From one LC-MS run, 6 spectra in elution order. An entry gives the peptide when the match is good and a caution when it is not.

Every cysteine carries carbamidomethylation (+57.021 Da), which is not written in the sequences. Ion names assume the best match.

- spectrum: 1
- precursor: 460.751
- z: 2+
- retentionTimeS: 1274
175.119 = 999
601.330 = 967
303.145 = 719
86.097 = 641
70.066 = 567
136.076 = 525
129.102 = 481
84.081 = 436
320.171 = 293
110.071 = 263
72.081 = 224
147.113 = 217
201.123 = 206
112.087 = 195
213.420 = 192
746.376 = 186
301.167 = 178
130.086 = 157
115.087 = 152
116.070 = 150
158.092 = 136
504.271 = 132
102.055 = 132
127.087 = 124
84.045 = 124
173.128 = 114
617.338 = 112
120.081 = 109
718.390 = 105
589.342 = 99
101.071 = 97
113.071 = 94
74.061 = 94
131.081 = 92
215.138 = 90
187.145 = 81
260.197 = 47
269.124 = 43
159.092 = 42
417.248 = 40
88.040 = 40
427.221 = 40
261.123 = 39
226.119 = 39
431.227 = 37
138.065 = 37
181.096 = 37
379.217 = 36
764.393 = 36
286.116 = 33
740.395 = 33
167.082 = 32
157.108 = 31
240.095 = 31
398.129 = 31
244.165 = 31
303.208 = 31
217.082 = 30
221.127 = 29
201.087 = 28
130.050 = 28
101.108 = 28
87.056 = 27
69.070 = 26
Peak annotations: 175.119 = y1 +R; 417.248 = y3 +LE; 504.271 = y4 +S; 601.330 = y5 +P; 301.167 = y5 2+; 379.217 = y6 2+ +R; 320.171 = b2 +YR; 617.338 = b5 +PSL; 746.376 = b6 +E; 157.108 = y1-H2O; 158.092 = y1-NH3; 740.395 = y6-NH3; 303.145 = b2-NH3; 589.342 = a5; 718.390 = a6; 173.128 = int. SL-CO; 201.123 = int. SL; 427.221 = int. PSLE; 70.066 = imm(P); 84.045 = imm(E-H2O); 86.097 = imm(L/I); 102.055 = imm(E); 112.087 = imm(R-NH3); 136.076 = imm(Y)
Rank 1: YRPSLER (confidence 90%)

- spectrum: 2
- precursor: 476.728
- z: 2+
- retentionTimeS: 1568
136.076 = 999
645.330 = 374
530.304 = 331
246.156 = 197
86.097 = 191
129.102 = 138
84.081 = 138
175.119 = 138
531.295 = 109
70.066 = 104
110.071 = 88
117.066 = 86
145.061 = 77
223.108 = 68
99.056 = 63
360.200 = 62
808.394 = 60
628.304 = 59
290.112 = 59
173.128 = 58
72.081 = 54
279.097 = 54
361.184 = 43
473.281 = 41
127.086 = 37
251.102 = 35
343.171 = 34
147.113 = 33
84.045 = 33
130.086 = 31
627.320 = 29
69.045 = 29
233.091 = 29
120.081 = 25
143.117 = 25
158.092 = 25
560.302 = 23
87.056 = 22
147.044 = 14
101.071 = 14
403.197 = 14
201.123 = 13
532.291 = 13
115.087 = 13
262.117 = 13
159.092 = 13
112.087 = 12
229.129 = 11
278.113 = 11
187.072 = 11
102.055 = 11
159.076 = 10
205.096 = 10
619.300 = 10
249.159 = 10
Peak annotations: 175.119 = y1 +R; 246.156 = y2 +A; 360.200 = y3 +N; 158.092 = y1-NH3; 229.129 = y2-NH3; 343.171 = y3-NH3; 84.081 = imm(K-NH3); 87.056 = imm(N); 112.087 = imm(R-NH3); 120.081 = imm(F)
Rank 1: KFDSDNAR (confidence 30%)

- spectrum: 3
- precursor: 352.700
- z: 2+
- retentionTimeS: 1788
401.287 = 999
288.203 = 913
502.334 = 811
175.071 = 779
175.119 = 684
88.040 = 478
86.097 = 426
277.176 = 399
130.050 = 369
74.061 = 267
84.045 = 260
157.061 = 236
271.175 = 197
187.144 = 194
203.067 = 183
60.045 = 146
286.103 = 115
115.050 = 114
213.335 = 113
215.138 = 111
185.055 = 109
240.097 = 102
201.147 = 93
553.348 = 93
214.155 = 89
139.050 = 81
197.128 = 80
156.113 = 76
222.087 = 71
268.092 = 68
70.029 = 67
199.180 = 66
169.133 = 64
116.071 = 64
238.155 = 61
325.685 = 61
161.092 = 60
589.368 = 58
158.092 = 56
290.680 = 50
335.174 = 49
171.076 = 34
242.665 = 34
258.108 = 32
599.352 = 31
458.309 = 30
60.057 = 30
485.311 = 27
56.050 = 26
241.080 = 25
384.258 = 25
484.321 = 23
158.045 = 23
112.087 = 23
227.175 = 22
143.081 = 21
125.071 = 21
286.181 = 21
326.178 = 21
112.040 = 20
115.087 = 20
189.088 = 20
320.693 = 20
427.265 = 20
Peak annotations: none
Rank 1: unidentified

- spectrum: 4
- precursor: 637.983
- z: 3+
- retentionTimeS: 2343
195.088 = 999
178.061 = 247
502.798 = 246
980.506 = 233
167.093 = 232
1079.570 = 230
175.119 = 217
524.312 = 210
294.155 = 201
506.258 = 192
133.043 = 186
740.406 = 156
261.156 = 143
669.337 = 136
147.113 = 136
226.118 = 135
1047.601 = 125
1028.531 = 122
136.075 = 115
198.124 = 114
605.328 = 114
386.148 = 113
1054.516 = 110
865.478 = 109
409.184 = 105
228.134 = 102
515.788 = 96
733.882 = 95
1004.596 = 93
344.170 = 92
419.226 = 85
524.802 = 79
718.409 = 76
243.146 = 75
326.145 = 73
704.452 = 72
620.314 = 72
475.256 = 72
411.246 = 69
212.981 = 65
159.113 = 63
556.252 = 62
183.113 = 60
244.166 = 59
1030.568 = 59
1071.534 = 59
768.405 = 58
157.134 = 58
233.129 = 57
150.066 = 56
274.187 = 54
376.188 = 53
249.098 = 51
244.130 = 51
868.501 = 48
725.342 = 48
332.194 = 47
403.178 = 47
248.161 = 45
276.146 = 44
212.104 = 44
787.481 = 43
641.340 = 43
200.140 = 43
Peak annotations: none
Rank 1: no reliable match
Some peaks fit a peptide that may have been co-isolated: GHVDFLVSSANK, charge 2, m/z 637.33; its peaks: 147.113 = y1; 195.088 = b2; 261.156 = y2; 294.155 = b3; 332.194 = y3; 409.184 = b4; 419.226 = y4; 506.258 = y5; 556.252 = b5; 605.328 = y6; 669.337 = b6; 718.409 = y7; 768.405 = b7; 865.478 = y8; 980.506 = y9; 1079.570 = y10

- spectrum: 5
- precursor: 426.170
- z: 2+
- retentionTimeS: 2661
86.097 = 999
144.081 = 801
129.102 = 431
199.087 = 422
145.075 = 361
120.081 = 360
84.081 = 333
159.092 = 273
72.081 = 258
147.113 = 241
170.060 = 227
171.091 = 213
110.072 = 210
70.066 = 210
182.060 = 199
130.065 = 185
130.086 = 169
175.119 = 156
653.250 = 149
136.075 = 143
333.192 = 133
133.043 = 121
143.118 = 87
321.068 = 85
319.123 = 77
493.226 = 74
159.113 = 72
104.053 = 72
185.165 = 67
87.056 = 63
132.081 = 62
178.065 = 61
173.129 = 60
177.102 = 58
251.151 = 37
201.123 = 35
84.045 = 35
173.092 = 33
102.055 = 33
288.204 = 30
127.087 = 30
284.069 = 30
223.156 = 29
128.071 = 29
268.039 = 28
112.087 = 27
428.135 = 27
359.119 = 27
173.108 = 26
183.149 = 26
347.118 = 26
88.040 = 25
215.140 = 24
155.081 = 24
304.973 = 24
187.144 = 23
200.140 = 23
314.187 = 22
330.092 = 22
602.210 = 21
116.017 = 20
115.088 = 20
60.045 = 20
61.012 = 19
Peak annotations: none
Rank 1: unidentified

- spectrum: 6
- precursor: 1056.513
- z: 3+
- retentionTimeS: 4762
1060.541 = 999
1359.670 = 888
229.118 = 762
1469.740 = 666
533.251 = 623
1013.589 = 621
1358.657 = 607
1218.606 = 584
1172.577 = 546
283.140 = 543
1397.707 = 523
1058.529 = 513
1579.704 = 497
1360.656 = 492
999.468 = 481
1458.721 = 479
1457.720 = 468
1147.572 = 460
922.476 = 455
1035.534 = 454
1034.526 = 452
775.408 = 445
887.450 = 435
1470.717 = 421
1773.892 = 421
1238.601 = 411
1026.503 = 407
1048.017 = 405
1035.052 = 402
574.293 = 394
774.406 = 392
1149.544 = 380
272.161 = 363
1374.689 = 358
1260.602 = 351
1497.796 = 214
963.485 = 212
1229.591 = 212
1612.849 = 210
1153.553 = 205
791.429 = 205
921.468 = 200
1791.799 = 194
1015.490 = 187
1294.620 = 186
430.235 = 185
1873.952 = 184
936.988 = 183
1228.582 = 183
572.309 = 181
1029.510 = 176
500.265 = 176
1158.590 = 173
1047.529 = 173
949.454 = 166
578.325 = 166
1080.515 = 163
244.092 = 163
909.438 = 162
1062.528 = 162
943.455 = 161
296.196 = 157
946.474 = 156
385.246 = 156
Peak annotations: none
Rank 1: unassigned

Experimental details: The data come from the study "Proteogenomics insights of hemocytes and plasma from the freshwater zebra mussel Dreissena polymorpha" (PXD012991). Organism(s): Dreissena polymorpha. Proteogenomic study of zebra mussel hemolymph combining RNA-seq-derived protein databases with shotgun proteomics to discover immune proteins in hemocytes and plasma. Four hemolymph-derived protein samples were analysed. Digestion of the proteins employed trypsin. Instrument for these spectra: Q Exactive.